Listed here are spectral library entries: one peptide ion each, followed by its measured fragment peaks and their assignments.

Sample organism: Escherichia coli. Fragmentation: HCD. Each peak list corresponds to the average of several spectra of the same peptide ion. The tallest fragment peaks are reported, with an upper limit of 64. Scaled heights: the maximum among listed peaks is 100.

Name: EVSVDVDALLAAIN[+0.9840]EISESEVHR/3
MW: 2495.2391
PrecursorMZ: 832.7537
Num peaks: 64
175.12 18 y1
183.11 26
187.07 3 int. DA
201.10 3
201.12 100 a2
211.11 18 b2-H2O
229.12 27 b2
270.14 4
280.13 11
286.14 4 int. VDA
298.14 31 b3-H2O
302.14 31 int. SVD
312.18 15 y2
316.15 14 b3
327.20 3
330.13 7 int. DVD
351.20 13
369.21 4
379.20 14
383.19 3
397.21 11 b4-H2O
401.16 17 int. DVDA
411.25 4 y3
413.24 7 int. DALL
440.29 2
486.25 3
498.22 3
512.24 15 b5-H2O
514.25 17
530.24 3
555.31 9
569.26 4
587.26 3
591.28 2
611.30 3 b6-H2O
627.33 18 y5
660.36 3
682.34 4
692.33 8
693.33 8
698.37 8
756.36 4 y6
769.41 8
806.41 7
843.39 33 y7
884.48 2
934.47 3 y17++
953.48 3
954.48 4
956.47 19 y8
1041.53 3
1085.52 20 y9
1199.57 8
1200.55 45 y10
1312.65 3
1313.63 31 y11
1383.70 6
1384.67 39 y12
1437.74 3
1454.71 3
1455.71 36 y13
1568.80 18 y14
1570.78 3
1681.82 3
P(correct): 99%